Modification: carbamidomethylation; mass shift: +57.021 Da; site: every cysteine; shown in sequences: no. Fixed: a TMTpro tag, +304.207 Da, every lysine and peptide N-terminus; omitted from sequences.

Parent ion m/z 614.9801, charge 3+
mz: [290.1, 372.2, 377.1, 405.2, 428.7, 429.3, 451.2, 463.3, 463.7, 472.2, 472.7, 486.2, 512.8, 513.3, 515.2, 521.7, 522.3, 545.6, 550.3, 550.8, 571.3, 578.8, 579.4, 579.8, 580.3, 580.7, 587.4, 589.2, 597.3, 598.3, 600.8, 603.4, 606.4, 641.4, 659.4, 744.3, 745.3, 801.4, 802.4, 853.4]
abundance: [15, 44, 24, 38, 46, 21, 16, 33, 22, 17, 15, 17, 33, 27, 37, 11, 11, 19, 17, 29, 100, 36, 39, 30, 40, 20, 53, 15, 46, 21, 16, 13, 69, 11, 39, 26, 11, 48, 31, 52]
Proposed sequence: TEHALSVGGAPGGDDR (prob. 0.99)
Explained intensity: 28%
Bonds covered: 8 of 15
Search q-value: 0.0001
From protein: glycogen phosphorylase (KY5_5584, A0A291QG66)
Organism: Streptomyces formicae
Interpreted peaks:
mz,ion
290.1,y2
372.2,b4^2
405.2,y3
428.7,b5^2
472.2,b6^2
521.7,b7^2
550.3,b8^2
578.8,b9^2
744.3,y8
745.3,y8+i
801.4,y9
802.4,y9+i

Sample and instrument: Sample source (organism): Streptomyces formicae. Sample details: material: whole-cell biomass; medium: SFM agar; time: 5 days growth. Proteins were subjected to digestion with trypsin. Data were collected with CID fragmentation on Orbitrap Eclipse. Low-resolution MS/MS; allow 0.5 m/z on fragment masses.